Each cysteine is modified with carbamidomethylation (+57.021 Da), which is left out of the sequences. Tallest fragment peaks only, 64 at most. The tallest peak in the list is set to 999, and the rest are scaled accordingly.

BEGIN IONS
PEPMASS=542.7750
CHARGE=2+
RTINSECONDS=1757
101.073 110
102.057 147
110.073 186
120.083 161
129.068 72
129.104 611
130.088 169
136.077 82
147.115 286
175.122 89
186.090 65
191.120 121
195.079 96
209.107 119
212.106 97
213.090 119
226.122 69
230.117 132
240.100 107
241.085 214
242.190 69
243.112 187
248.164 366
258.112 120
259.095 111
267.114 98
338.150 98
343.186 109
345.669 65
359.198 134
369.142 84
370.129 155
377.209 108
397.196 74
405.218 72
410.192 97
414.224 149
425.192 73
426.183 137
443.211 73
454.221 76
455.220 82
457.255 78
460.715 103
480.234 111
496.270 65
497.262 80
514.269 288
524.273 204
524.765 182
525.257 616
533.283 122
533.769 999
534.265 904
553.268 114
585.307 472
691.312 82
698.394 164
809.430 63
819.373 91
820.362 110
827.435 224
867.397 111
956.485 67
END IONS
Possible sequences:
1) QEEIAHETK, probability 0.99
Calculated mass: 1083.5197 Da
Share of listed intensity explained: 68%
Bonds covered: 8 of 8
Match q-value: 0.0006
From protein: Elongation factor Ts (tsf, A0AAW8RBL8)
Protein positions: 199-207
Species: Carnobacterium divergens
Measured neutral mass: 1083.535 Da
Residues the ladder does not order: none
Explained peaks:
101.073: a1
102.057: immonium E
110.073: immonium H
129.104: y1-H2O
130.088: y1-NH3
147.115: y1
209.107: internal AH
230.117: a2
240.100: b2-H2O
241.085: b2-NH3
248.164: y2
258.112: b2
259.095: internal EE
267.114: internal HE
338.150: internal AHE
345.669: b6-H2O^2+
359.198: y3-H2O
369.142: b3-H2O
370.129: b3-NH3
377.209: y3
405.218: y7-H2O^2+
410.192: b7-H2O^2+
414.224: y7^2+
460.715: b8-H2O^2+
514.269: y4
533.769: precursor-H2O^2+
534.265: precursor-NH3^2+
553.268: b5-H2O
585.307: y5
691.312: b6-NH3
698.394: y6
809.430: y7-H2O
819.373: b7-H2O
820.362: b7-NH3
827.435: y7
956.485: y8

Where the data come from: Five meat-spoiling bacteria (Brochothrix thermosphacta and four lactic acid bacteria of the genera Carnobacterium and Leuconostoc) were grown in a meat simulation medium under constant aeration with air, 100% N2, 30% CO2/70% O2 or 30% CO2/70% N2. The study asks how oxygen and carbon dioxide reshape each species' proteome, using label-free quantitative proteomics of exponential-phase cells from triplicate cultures. The sample: material: bacterial cells; medium: meat simulation medium; time: exponential growth phase. Peptides were generated by digestion with trypsin. Run on Q Exactive HF-X, fragmented with HCD.